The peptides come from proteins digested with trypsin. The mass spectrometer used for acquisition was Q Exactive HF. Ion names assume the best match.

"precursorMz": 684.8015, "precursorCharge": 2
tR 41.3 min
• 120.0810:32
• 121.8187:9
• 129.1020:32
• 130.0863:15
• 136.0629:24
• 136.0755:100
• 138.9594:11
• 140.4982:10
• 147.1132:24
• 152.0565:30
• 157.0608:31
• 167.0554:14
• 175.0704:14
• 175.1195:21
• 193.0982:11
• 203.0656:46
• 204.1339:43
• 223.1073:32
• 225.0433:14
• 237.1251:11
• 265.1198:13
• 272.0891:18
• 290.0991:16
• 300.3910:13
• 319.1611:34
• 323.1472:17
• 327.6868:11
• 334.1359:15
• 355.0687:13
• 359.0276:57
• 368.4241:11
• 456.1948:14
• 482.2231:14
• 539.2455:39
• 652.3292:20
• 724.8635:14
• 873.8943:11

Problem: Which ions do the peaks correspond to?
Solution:
y1	147.1132
y2	204.1339
y3	319.1611
y4	482.2231
y5	539.2455
y6	652.3292
b2	203.0656
b3	290.0991
y1-H2O	129.1020
y1-NH3	130.0863
b3-H2O	272.0891
a2	175.0704
internal YT-CO	237.1251
internal YT	265.1198
imm. Y	136.0755

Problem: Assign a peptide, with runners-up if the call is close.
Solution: SDSYTYLGYDGK
Match confidence: almost certain

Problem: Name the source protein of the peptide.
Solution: PT repeat family protein (FOB60_002771, A0A8X7NMP3, Candida parapsilosis), residues 158 to 169 (other genes whose proteins hold it: 6).

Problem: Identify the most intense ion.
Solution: m/z 136.0755 is imm. Y: the immonium ion of tyrosine.

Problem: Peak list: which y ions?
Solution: y1, y2, y3, y4, y5 and y6.

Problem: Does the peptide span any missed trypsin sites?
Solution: None.